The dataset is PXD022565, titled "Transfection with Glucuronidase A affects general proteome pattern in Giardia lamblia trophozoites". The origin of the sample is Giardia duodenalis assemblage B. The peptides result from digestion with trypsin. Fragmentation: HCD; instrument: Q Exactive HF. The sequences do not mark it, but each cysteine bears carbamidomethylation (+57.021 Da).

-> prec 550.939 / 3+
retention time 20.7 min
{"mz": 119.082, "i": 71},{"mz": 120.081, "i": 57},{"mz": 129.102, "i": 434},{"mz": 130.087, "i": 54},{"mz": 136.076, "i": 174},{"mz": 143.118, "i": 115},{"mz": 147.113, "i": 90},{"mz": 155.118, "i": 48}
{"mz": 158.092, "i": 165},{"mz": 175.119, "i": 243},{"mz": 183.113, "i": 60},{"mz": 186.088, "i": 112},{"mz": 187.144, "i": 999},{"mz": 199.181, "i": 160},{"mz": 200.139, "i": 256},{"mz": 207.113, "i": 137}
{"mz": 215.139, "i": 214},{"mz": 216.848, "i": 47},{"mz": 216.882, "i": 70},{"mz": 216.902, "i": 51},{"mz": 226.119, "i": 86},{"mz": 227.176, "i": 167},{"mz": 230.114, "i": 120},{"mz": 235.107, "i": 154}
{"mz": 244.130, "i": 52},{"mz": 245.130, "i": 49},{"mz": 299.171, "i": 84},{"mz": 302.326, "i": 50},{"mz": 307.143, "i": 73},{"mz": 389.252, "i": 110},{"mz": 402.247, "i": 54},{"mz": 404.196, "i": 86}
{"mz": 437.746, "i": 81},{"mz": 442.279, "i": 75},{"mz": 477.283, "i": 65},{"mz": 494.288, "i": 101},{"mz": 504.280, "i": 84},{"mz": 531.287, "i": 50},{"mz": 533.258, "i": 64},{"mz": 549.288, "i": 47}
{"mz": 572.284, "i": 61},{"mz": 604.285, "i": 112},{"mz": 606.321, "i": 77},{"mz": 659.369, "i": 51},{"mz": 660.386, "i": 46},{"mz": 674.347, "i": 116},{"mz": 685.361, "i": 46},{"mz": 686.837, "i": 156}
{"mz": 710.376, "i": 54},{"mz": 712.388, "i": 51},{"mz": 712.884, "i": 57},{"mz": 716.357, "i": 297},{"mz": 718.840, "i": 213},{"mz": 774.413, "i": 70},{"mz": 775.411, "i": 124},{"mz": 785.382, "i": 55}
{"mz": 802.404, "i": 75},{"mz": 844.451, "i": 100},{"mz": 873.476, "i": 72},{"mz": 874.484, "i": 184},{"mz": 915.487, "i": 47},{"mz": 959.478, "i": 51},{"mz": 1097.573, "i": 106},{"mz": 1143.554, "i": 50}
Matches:
1) TLTQTM[+15.9949]DKPDDLTR [confident]
Modifications: oxidation on M6; Formula: C67H115N19O27S; Theoretical neutral mass: 1649.7931 Da; Cleavages seen: 8 of 13; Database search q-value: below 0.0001; From protein: Beta-giardin (QR46_3382, A0A132NR71); Residues: 18-31; Order not fixed by the main ion series: T1-L2, T3-Q4, T5-M6, P9-D10, L12-T13
Ion assignments: 158.09 -> y(1)-NH3, 175.12 -> y(1), 187.14 -> a(2), 215.14 -> b(2), 244.13 -> y(4)-NH3^2, 389.25 -> y(3), 504.28 -> y(4), 572.28 -> y(10)-CH4SO^2, 604.29 -> y(10)^2, 686.84 -> y(12)-CH4SO^2, 716.36 -> y(6), 718.84 -> y(12)^2, 844.45 -> y(7), 959.48 -> y(8)